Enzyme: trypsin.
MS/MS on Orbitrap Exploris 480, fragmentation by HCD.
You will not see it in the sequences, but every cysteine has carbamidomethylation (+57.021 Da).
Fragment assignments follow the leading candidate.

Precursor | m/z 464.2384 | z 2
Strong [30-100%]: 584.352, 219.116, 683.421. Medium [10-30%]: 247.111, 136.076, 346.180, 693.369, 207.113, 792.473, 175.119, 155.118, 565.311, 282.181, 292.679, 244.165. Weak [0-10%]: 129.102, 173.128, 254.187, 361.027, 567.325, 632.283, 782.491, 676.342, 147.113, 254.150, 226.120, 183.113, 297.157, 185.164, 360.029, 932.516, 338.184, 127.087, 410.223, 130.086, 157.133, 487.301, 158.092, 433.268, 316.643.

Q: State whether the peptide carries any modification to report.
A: Modifications to report: none.

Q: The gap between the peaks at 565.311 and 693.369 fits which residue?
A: The gap is 128.058, which matches glutamine (Q), residue mass 128.059.

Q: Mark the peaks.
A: 136.076 Imm-Y, 158.092 y1-NH3+, 175.119 y1+, 207.113 a2+, 565.311 y4+, 676.342 y5-NH3+, 693.369 y5+

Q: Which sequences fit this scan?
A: {"AYQYNLR": "95%"}

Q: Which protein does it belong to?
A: HMG box domain-containing protein (SEUCBS140593_004872, A0ABP0BRX7, Sporothrix eucalyptigena), residues 169 to 175 (other genes whose proteins hold it: 2).

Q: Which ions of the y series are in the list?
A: y1, y4 and y5.

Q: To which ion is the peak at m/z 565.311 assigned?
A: m/z 565.311 corresponds to y4+, i.e. the last 4 residues (YNLR), charge 1+.